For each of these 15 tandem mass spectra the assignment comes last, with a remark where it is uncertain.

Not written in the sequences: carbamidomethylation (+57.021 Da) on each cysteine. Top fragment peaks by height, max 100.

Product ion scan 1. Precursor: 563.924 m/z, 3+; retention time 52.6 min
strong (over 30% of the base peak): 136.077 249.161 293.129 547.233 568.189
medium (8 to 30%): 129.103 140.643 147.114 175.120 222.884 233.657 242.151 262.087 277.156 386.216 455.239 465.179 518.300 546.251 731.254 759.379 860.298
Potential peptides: no reliable match

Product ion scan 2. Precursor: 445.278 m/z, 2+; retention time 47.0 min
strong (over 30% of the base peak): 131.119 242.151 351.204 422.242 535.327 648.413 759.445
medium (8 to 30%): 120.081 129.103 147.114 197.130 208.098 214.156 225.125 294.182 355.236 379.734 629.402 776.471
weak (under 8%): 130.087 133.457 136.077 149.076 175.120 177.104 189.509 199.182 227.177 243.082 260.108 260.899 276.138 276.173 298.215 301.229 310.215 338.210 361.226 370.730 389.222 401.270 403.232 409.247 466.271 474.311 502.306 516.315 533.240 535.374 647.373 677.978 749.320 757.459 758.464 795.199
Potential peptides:
- LQLIAGFK (very high, 99%)
Backbone bonds with an ion: 7 of 7
Fragment assignments: imm F (120.08), y1-H2O (129.10), y1-NH3 (130.09), y1 (147.11), int. LI-CO (199.18), a2 (214.16), b2-NH3 (225.13), int. LI (227.18), b2 (242.15), int. AGF (276.14), y2-H2O (276.17), y2 (294.18), int. LIA (298.22), b3-NH3 (338.21), y3 (351.20), b3 (355.24), int. IAGF (389.22), y4 (422.24), y5 (535.33), y6 (648.41), y7-NH3 (759.45), y7 (776.47)

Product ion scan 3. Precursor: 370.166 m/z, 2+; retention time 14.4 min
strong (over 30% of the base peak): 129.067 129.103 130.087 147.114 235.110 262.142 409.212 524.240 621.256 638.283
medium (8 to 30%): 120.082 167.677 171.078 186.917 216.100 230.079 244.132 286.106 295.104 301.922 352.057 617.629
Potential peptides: none found

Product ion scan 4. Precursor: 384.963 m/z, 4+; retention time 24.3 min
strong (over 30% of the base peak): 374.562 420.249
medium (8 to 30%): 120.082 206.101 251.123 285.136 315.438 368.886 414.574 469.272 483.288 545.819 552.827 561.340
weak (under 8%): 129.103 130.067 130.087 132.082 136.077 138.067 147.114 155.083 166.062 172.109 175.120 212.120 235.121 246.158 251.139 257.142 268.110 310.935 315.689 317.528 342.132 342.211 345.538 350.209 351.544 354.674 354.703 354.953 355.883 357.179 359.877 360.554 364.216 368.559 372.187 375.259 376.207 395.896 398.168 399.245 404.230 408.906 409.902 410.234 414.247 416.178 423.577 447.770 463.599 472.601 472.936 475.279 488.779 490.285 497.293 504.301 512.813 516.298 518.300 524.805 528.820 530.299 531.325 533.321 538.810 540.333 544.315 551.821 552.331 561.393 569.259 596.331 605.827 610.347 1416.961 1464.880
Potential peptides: none found

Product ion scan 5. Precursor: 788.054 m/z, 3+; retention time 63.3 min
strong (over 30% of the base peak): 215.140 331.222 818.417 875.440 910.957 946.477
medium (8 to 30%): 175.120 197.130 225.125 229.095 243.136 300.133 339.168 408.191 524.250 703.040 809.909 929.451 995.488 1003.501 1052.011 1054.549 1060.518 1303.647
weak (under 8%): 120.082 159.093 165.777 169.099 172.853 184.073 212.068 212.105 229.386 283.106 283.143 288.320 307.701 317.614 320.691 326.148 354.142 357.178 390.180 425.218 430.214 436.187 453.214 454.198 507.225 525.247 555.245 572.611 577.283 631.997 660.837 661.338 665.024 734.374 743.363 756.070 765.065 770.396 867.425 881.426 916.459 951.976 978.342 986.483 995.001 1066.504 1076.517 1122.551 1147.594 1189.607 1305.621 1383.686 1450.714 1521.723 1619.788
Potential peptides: unknown

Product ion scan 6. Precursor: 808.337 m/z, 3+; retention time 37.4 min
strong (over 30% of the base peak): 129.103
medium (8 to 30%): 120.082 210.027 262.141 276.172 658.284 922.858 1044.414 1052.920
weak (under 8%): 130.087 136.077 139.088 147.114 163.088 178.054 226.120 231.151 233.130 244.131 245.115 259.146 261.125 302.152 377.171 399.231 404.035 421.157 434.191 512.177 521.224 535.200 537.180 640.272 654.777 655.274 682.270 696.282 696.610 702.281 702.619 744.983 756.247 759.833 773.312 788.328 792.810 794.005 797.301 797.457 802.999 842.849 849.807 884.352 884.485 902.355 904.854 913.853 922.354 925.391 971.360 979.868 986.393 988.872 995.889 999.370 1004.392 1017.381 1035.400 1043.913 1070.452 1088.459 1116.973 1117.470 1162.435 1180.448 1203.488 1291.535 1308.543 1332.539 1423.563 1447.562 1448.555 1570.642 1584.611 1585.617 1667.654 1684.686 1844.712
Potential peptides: not identified

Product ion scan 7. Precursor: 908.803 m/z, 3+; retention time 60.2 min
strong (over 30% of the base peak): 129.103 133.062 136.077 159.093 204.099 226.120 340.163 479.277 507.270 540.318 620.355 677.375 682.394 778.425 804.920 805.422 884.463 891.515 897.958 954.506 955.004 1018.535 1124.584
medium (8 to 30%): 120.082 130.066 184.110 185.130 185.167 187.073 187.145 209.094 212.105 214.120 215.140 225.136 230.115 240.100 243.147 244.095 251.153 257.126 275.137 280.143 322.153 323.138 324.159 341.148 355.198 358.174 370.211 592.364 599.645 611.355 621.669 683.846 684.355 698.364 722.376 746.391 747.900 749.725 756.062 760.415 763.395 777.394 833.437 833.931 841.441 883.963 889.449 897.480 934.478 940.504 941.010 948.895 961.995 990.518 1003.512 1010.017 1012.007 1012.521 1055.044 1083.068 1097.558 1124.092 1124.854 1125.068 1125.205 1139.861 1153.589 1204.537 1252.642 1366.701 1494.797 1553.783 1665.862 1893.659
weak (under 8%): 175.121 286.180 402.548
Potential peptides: no peptide assigned

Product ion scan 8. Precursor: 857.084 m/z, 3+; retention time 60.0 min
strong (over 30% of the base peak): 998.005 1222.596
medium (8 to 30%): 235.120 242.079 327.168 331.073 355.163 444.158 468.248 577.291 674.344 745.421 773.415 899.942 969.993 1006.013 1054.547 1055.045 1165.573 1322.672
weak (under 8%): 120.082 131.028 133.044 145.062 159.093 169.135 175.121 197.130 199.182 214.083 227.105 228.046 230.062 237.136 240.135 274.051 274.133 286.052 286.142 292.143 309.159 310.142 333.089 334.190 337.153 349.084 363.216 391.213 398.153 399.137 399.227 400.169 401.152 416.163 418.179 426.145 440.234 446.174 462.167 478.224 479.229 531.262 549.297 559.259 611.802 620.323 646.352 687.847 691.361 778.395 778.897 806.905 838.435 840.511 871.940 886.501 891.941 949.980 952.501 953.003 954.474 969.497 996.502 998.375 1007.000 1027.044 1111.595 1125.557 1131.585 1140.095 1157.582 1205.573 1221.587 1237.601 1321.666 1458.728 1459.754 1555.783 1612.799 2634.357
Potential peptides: unknown

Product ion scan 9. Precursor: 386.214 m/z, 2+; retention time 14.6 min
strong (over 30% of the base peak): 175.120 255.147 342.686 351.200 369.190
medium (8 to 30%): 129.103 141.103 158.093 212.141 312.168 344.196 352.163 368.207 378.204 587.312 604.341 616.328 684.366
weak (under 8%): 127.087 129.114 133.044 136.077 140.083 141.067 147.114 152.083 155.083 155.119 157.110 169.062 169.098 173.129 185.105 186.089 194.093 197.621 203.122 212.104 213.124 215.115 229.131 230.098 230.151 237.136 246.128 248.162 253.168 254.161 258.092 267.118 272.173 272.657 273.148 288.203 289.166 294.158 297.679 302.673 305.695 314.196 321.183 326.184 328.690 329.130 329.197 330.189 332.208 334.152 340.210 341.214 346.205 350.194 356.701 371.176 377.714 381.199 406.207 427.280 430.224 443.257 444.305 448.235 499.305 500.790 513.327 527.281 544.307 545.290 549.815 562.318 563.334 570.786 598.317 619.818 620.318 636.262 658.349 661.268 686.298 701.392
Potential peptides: unassigned

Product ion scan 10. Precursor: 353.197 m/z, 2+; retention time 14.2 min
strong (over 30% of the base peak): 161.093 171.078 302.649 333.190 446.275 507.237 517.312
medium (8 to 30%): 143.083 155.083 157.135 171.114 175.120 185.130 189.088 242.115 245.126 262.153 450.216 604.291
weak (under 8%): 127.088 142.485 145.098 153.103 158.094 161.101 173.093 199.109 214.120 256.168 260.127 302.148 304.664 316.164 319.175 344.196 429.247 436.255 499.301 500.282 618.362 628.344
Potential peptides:
- STALASR (very high, 98%)
Backbone bonds with an ion: 6 of 6
Fragment assignments: int. TA-CO (145.10), int. TA-H2O (155.08), int. AL-CO (157.14), y1-NH3 (158.09), a2 (161.09), b2-H2O (171.08), int. TA (173.09), y1 (175.12), int. AL (185.13), b2 (189.09), b3-H2O (242.12), y2-NH3 (245.13), int. ALA (256.17), b3 (260.13), y2 (262.15), y3-NH3 (316.16), y3 (333.19), precursor-H2O++ (344.20), y4-NH3 (429.25), y4 (446.28), y5-H2O (499.30), y5-NH3 (500.28), y5 (517.31), y6 (618.36)

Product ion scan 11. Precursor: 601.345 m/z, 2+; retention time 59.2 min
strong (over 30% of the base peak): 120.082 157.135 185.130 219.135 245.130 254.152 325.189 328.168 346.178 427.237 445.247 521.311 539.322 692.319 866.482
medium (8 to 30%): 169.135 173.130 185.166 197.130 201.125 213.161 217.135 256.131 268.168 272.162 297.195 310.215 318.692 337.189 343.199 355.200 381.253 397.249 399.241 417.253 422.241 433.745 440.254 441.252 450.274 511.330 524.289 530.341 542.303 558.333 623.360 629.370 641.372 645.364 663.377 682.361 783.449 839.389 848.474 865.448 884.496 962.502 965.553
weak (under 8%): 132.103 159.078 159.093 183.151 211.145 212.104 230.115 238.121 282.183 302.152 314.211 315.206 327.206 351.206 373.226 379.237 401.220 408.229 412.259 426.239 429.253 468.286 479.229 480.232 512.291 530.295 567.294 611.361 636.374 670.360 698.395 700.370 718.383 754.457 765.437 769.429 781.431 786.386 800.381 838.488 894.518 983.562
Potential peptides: no peptide assigned

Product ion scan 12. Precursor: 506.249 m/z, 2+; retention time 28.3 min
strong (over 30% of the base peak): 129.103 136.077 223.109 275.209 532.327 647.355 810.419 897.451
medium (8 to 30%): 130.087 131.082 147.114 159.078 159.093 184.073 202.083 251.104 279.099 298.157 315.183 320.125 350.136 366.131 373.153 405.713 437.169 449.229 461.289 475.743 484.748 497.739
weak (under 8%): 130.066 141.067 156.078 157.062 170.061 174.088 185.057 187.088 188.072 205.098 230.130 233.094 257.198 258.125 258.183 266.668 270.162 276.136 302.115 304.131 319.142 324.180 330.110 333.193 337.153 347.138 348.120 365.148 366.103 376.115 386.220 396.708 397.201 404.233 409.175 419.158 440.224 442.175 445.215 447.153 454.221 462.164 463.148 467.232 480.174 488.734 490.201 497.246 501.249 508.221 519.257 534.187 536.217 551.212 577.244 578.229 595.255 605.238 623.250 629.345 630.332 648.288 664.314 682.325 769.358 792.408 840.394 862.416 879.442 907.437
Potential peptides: no confident match

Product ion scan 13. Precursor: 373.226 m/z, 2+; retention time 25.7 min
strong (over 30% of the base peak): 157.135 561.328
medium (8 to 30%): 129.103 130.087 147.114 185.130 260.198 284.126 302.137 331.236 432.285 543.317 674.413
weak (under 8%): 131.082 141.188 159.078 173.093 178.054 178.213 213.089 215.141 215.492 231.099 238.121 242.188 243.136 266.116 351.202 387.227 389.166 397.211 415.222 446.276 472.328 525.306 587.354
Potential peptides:
- ALETALK (high, 95%)
Backbone bonds with an ion: 6 of 6
Fragment assignments: y1-H2O (129.10), y1-NH3 (130.09), y1 (147.11), a2 (157.14), int. TA (173.09), b2 (185.13), int. ET-H2O (213.09), int. LE-CO (215.14), int. ET (231.10), y2-H2O (242.19), int. LE (243.14), y2 (260.20), int. ETA-H2O (284.13), int. ETA (302.14), y3 (331.24), a4 (387.23), b4-H2O (397.21), b4 (415.22), y4 (432.29), y5-H2O (543.32), y5 (561.33), y6 (674.41)

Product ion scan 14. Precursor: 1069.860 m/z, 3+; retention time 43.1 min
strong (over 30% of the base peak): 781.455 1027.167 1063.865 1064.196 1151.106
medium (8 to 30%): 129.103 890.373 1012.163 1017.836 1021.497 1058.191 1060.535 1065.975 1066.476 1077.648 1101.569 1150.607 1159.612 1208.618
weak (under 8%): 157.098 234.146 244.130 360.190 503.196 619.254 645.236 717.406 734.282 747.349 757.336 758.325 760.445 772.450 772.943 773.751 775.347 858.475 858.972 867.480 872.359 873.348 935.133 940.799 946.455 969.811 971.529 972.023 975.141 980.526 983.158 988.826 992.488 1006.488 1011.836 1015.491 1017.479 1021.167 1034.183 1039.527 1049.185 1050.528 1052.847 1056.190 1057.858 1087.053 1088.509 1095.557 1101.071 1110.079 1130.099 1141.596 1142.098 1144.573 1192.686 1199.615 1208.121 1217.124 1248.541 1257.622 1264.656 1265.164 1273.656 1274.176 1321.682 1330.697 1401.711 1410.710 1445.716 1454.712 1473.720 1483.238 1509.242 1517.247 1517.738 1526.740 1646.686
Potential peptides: unknown

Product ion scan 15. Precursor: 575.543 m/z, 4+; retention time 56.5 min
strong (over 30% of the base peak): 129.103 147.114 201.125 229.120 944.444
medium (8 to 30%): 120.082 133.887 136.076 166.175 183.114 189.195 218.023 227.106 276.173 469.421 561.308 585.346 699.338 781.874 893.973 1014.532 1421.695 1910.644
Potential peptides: no reliable match

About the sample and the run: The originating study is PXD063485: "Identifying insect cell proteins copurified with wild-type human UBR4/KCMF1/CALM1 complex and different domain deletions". The sample under study is from Trichoplusia ni. Proteolysis: trypsin. Instrument: Orbitrap Exploris 480 (fragmentation by HCD).